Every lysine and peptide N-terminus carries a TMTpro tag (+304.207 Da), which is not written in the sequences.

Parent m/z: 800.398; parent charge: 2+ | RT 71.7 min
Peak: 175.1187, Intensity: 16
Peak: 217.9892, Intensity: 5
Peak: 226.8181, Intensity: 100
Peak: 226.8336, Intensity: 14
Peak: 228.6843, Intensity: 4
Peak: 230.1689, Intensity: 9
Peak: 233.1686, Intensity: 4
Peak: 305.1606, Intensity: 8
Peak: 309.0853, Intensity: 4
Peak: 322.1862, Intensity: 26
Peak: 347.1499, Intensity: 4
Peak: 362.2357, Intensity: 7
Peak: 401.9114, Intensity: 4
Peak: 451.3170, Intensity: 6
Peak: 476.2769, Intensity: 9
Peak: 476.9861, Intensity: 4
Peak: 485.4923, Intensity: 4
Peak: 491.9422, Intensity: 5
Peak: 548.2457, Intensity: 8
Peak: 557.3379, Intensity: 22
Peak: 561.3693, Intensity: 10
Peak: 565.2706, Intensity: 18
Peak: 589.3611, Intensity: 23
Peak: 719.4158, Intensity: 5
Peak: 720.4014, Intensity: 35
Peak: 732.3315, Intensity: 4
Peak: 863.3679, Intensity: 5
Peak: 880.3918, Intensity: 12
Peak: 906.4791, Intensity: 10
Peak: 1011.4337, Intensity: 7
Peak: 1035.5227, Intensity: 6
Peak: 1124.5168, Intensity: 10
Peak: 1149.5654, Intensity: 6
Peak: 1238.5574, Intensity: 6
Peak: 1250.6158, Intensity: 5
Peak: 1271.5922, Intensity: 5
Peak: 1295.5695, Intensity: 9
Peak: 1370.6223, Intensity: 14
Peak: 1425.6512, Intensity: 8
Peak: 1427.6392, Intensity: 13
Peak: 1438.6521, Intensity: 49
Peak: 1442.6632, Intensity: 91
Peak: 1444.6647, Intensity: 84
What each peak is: 175.1187 = y1 | 322.1862 = y2 | 565.2706 = y4 | 880.3918 = y6 | 1011.4337 = y7 | 1124.5168 = y8 | 1238.5574 = y9 | 362.2357 = b1 | 476.2769 = b2 | 589.3611 = b3 | 720.4014 = b4 | 906.4791 = b5 | 1035.5227 = b6 | 1149.5654 = b7 | 305.1606 = y2-NH3 | 548.2457 = y4-NH3 | 863.3679 = y6-NH3 | 561.3693 = a3
Interpretation: GNIMWENEFR (prob. 0.99)
Mods: only the fixed ones
Chemical formula: C65[13C]7H107N17[15N]2O20S
Calculated mass: 1598.7836 Da
Matched intensity: 32%
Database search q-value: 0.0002

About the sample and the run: Protein cleavage by trypsin. Acquisition instrument: Orbitrap Fusion Lumos.